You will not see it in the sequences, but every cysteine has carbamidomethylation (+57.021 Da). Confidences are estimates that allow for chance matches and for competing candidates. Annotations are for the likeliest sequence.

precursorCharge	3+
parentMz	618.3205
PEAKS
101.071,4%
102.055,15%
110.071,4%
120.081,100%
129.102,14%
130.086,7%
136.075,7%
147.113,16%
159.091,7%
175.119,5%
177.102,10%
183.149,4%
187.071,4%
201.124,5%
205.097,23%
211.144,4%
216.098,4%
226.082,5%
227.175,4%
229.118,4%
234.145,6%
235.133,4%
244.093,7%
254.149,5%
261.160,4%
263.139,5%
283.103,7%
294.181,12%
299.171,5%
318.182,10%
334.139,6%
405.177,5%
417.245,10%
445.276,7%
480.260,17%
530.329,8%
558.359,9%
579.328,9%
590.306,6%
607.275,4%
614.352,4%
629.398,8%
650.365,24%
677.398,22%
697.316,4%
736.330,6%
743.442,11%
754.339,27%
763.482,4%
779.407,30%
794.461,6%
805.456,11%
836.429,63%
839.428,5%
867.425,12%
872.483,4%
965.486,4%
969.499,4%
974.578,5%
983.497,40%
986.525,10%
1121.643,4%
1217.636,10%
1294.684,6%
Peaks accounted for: 147.113 y1 | 445.276 y4 | 558.359 y5 | 629.398 y6 | 743.442 y7 | 872.483 y8 | 986.525 y9 | 607.275 b5 | 754.339 b6 | 867.425 b7 | 129.102 y1-H2O | 130.086 y1-NH3 | 969.499 y9-NH3 | 736.330 b6-H2O | 839.428 a7 | 299.171 internal NAI | 102.055 immonium E | 120.081 immonium F
Best match: KFDESFINENAINAIK [0.99]
Modified residues: none; Molecular formula: C83H129N21O27; Calculated monoisotopic mass: 1851.9367 Da; Error: +1.6 ppm; Intensity explained: 37%; Cleavages seen: 9 of 15; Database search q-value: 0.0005; Order not shown by the fragments: K1-S5, N13-I15

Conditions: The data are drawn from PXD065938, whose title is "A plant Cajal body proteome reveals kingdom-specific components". Species: Nicotiana benthamiana. Experimental condition: material: leaf nuclear fractions and isolated Cajal bodies; extract: fluorescence-activated sorted nuclei and particles, crosslink reversed; method: label-free, Orbitrap Exploris 480, top20 HCD; pooled peak list. Protein digestion was performed with trypsin. Fragment m/z values are singly charged equivalents where a charge could be assigned, and as recorded otherwise.